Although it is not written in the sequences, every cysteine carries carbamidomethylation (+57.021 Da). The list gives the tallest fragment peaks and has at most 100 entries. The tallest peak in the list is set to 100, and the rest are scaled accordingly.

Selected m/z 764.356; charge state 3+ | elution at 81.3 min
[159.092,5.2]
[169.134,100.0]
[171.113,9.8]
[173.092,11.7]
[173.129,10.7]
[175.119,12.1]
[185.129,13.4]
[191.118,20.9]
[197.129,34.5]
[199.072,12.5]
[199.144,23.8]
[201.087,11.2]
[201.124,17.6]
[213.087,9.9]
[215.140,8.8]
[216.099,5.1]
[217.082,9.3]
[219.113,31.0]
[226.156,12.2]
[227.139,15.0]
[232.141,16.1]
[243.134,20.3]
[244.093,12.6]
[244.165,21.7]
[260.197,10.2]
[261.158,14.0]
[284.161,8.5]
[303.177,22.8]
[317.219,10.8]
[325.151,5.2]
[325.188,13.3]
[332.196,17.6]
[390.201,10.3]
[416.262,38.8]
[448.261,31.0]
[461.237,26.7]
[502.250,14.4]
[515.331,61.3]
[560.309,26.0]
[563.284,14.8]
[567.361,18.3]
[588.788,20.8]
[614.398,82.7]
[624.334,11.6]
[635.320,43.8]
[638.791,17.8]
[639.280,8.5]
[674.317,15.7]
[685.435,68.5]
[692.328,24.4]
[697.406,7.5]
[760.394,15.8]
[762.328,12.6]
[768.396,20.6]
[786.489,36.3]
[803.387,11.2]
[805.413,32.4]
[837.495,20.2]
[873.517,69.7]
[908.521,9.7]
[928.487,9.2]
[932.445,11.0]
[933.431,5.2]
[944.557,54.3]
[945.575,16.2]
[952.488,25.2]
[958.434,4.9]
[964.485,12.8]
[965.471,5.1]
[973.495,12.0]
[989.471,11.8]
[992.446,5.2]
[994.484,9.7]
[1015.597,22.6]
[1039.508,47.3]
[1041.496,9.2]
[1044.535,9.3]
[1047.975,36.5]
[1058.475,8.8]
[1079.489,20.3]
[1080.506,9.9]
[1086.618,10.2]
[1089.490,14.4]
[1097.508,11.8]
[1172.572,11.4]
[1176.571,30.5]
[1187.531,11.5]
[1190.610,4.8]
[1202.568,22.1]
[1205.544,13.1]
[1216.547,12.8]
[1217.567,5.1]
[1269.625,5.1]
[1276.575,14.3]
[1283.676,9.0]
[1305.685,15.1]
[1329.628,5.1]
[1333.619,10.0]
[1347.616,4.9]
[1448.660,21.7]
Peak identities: 260.197 is y_2 +LK; 317.219 is y_3 +G; 448.261 is y_4 +M; 563.284 is y_5 +D; 692.328 is y_6 +E; 805.413 is y_7 +L; 952.488 is y_8 +F; 1039.508 is y_9 +S; 1202.568 is y_10 +Y; 1333.619 is y_11 +M; 1047.975 is y_18 2+; 1097.508 is y_19 2+ +V; 197.129 is b_2 +PV; 284.161 is b_3 +S; 1089.490 is b_10; 674.317 is y_6-H2O; 169.134 is a_2; 390.201 is int. FLE
Match: PVSSTNEKDMYSFLEDMGLK, probability 0.99
Elemental formula: C99H155N23O35S2 | Matched intensity: 24% | Backbone bonds with an ion: 13 of 19 | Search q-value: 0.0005 | From protein: Alpha-2-macroglobulin (A2M, P01023) | Residues: 657-676 | Measured neutral mass: 2290.046 Da | Specificity: one end was not made by the enzyme | Residues the ladder does not order: S4-D9, L19-K20

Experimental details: The analysed material came from Homo sapiens. Sample details: material: depleted plasma; treatment: adalimumab; clinical group: axial spondyloarthritis, non-responder. The protease here was trypsin. Which instrument? Q Exactive HF.